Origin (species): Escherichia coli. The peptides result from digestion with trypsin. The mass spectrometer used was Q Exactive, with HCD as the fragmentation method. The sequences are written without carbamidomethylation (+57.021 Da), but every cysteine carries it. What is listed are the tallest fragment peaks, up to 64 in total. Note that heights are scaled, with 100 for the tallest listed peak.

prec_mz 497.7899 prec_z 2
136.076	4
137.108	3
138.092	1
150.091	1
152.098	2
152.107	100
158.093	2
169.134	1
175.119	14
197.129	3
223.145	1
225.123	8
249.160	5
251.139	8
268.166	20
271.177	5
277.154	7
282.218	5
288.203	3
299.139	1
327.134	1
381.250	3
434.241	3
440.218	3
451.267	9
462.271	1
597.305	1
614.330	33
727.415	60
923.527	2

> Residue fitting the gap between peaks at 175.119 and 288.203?
The interval measures 113.084 and matches leucine or isoleucine (L/I), residue mass 113.084.

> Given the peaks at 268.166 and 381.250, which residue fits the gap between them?
Measured gap 113.084 versus residue mass 113.084: a match to leucine or isoleucine (L/I).

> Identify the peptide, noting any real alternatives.
AK(+68.03)LYYLR 99%

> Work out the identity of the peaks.
y1 = 175.119, y2 = 288.203, y3 = 451.267, y4 = 614.330, y5 = 727.415, y6 = 923.527, y6(2+) = 462.271, b2 = 268.166, b3 = 381.250, y1-17 = 158.093, y2-17 = 271.177, y3-17 = 434.241, y4-17 = 597.305, b2-17 = 251.139, LY-28 internal = 249.160, LY internal = 277.154, YY-28 internal = 299.139, YY internal = 327.134, LYY internal = 440.218, Imm-Y = 136.076

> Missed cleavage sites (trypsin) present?
No.

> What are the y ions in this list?
y1, y2, y3, y4, y5 and y6.